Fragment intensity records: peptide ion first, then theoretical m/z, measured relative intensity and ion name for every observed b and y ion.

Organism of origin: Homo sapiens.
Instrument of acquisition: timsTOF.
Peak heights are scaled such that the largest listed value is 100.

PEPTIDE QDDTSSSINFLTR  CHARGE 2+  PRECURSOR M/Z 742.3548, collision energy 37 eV
276.167,47 y2
389.251,100 y3
460.167,53 b4
536.319,66 y4
634.231,48 b6
650.362,70 y5
763.446,36 y6
834.348,51 b8
850.478,44 y7
937.510,31 y8
1024.542,8 y9
1095.459,33 b10
1125.590,31 y10
1240.617,21 y11

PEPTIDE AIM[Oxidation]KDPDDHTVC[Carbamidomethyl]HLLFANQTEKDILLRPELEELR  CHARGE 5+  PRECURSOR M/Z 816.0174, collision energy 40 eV
332.164,53 b3
460.259,49 b4
570.753,65 b10++
575.286,32 b5
577.830,62 y9++
659.372,29 y5
690.914,100 y11++
700.303,54 b12++
748.428,61 y12++
768.832,43 b13++
787.365,62 b7
812.475,58 y13++
825.374,40 b14++
876.996,51 y14++
885.468,35 y7
902.392,24 b8
927.520,31 y15++
990.969,46 b17++
991.549,61 y16++
1048.571,28 y17++
1084.089,40 y18++
1140.499,13 b10
1157.624,29 y19++
1214.166,46 y20++

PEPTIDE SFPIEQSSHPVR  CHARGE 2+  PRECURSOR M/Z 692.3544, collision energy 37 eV
332.160,62 b3
371.240,67 y3
508.299,53 y4
595.331,20 y5
682.363,100 y6
810.422,56 y7
939.464,54 y8
1013.469,40 b9
1052.548,32 y9
1149.601,47 y10